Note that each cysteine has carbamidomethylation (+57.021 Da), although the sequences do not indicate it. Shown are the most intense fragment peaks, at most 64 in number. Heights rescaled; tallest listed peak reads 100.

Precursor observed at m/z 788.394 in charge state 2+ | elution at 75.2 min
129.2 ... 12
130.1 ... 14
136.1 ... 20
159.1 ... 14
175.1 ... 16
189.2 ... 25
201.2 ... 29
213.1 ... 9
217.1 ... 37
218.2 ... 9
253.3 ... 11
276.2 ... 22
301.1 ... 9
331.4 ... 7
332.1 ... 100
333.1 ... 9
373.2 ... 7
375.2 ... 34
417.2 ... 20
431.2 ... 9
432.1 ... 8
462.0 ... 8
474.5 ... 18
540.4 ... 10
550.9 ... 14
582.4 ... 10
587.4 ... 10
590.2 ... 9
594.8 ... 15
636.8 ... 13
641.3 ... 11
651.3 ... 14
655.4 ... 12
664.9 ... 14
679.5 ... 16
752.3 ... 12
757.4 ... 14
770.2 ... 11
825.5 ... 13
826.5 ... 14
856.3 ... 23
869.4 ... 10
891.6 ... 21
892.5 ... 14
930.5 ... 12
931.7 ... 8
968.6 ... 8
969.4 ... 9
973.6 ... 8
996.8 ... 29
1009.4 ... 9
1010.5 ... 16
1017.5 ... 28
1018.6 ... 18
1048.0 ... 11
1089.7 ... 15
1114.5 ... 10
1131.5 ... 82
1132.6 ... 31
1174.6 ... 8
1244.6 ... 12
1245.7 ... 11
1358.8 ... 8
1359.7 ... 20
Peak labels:
m/z 276.2: y2 +EK
m/z 375.2: y3 +V
m/z 587.4: y5 +LV
m/z 930.5: y8 +DDL
m/z 1017.5: y9 +S
m/z 1131.5: y10 +N
m/z 1244.6: y11 +I
m/z 1359.7: y12 +D
m/z 217.1: b2 +SE
m/z 332.1: b3 +D
m/z 129.2: y1-18
m/z 130.1: y1-17
m/z 1114.5: y10-17
m/z 189.2: a2
m/z 417.2: a4
m/z 931.7: y8 isotope
m/z 1018.6: y9 isotope
m/z 1132.6: y10 isotope
m/z 1245.7: y11 isotope
Sequence: SEDINSDDLLVVEK
Estimated confidence: 0.99
Could also be: none
Mods: none; Elemental formula: C66H110N16O28; Calculated monoisotopic mass: 1574.7675 Da; Explained intensity: 47%; Backbone bonds with an ion: 8 of 13; Source protein: Dysferlin isoform X1 (dysf, A0A8M9QH25); Observed mass: 1574.773 Da; Order taken from the database: S1-E2, D7-L9, L10-V11, E13-K14

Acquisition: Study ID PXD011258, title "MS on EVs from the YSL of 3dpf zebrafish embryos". Sample source (organism): Danio rerio. Experimental condition: material: extracellular vesicles. Protein digestion was performed with trypsin. Spectra were acquired by HCD fragmentation; the instrument was LTQ Orbitrap. MS2 resolution: low (0.5 m/z tolerance).